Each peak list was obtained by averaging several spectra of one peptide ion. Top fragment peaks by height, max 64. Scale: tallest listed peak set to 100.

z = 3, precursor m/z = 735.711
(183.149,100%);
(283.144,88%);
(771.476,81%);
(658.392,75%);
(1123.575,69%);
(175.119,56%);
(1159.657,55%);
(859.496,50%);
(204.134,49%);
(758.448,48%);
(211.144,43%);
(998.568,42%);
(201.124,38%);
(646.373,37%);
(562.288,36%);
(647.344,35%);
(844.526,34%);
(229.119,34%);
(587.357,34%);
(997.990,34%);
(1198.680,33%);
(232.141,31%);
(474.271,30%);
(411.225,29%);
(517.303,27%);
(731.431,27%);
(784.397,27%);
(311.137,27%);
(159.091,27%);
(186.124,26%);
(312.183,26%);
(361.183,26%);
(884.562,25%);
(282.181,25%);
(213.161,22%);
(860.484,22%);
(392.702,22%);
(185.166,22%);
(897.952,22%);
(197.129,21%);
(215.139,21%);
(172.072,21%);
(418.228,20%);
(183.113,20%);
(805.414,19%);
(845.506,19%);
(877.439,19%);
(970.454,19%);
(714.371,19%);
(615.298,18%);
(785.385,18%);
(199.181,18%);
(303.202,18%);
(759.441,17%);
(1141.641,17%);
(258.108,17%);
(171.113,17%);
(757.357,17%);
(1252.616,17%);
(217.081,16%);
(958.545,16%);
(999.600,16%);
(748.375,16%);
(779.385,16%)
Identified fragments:
imm W	159.09
y1	175.12
a2	183.15
y3-H2O²⁺	186.12
b2	211.14
b3	282.18
y6²⁺	392.70
b4	411.23
y9²⁺	562.29
y5	647.34
y12²⁺	748.38
y6	784.40
y14²⁺	897.95
y16²⁺	997.99
y9	1123.58
y10	1252.62
Suggested sequence: PIAEWLDKEPELHEETLR
Probability correct: 0.99
Modifications: none; Backbone bonds with an ion: 9 of 17; Protein match: Protein translocase subunit SecA (secA, P10408); Order not fixed by the main ion series: P1-I2, W5-L6, D7-K8, P10-L12, E14-L17

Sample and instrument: The sample was obtained from Escherichia coli. For these spectra the fragmentation method was HCD.